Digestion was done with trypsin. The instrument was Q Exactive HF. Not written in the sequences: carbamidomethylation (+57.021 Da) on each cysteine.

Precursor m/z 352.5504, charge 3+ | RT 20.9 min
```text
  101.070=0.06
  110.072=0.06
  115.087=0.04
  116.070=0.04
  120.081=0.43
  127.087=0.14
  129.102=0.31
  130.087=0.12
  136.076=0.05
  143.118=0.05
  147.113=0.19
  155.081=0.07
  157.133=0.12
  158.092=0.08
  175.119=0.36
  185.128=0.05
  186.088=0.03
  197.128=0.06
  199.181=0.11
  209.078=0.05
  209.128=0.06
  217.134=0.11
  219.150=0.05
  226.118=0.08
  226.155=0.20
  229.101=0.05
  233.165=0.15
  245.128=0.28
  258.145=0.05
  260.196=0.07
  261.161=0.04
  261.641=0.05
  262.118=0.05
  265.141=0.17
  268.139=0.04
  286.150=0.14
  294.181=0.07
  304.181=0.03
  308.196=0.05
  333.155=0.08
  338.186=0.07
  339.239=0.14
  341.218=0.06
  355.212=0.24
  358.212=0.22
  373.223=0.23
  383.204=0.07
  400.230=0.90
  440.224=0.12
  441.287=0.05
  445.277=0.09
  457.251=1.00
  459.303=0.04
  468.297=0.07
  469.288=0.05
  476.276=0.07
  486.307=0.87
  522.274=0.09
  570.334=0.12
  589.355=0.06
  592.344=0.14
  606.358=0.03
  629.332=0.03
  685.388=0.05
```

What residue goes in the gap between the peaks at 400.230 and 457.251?
The gap amounts to 57.021; the matching residue is glycine (G) at residue mass 57.021.

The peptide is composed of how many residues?
Its length is 9 residues.

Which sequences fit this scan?
KPFLLGPQR - secure

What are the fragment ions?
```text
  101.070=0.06 immonium Q
  110.072=0.06 none
  115.087=0.04 none
  116.070=0.04 none
  120.081=0.43 immonium F
  127.087=0.14 internal GP-CO
  129.102=0.31 none
  130.087=0.12 none
  136.076=0.05 none
  143.118=0.05 none
  147.113=0.19 none
  155.081=0.07 internal GP
  157.133=0.12 none
  158.092=0.08 y1-NH3
  175.119=0.36 y1
  185.128=0.05 none
  186.088=0.03 none
  197.128=0.06 none
  199.181=0.11 none
  209.078=0.05 none
  209.128=0.06 b2-NH3
  217.134=0.11 internal PF-CO
  219.150=0.05 none
  226.118=0.08 internal PQ
  226.155=0.20 b2
  229.101=0.05 none
  233.165=0.15 internal FL-CO
  245.128=0.28 internal PF
  258.145=0.05 none
  260.196=0.07 none
  261.161=0.04 internal FL
  261.641=0.05 none
  262.118=0.05 none
  265.141=0.17 none
  268.139=0.04 none
  286.150=0.14 y2-NH3
  294.181=0.07 none
  304.181=0.03 none
  308.196=0.05 none
  333.155=0.08 none
  338.186=0.07 none
  339.239=0.14 none
  341.218=0.06 none
  355.212=0.24 b3-H2O
  358.212=0.22 internal PFL
  373.223=0.23 b3
  383.204=0.07 y3-NH3
  400.230=0.90 y3
  440.224=0.12 y4-NH3
  441.287=0.05 none
  445.277=0.09 none
  457.251=1.00 y4
  459.303=0.04 none
  468.297=0.07 b4-H2O
  469.288=0.05 none
  476.276=0.07 none
  486.307=0.87 b4
  522.274=0.09 none
  570.334=0.12 y5
  589.355=0.06 none
  592.344=0.14 none
  606.358=0.03 none
  629.332=0.03 none
  685.388=0.05 none
```

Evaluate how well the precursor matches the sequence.
The deviation from the calculated m/z of 352.5502 is +0.6 ppm.

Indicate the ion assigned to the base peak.
At m/z 457.251 the ion is y4, which denotes the last 4 residues (GPQR), charge 1+.